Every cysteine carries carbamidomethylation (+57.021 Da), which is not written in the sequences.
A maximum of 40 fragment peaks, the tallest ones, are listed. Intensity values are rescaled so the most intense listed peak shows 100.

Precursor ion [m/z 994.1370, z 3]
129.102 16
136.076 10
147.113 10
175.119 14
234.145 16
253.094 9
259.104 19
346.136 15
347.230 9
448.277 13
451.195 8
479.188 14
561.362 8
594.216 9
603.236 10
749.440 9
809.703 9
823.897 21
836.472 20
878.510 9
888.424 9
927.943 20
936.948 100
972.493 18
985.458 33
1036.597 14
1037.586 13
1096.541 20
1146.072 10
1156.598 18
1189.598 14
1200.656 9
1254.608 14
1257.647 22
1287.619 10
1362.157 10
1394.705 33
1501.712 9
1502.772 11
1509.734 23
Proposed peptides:
1. SGNSQESVTEQDSKDSTYSLSSTLTLSK picked at isotope +1, probability 85%
2. something unlisted, probability 15%
PTMs: none
Molecular formula: C121H199N33O54
Monoisotopic mass: 2978.3840 Da
Bonds covered: 12 of 27
Observed mass: 2979.389 Da (M+1 peak)
Stretches of unproven order: S1-N3, Q5-E6, S7-K14, D15-Y18, S19-L20, S22-T23
Peak assignments: y8 at 836.472 | b3 at 259.104 | y1-H2O at 129.102 | y2 at 234.145 | b4 at 346.136 | y10 at 1036.597 | y4 at 448.277 | y14 at 1502.772 | imm. Y at 136.076 | y1 at 147.113 | b6 at 603.236 | y3 at 347.230 | y7 at 749.440 | y5 at 561.362

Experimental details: Species: Homo sapiens. Dissociation method: HCD.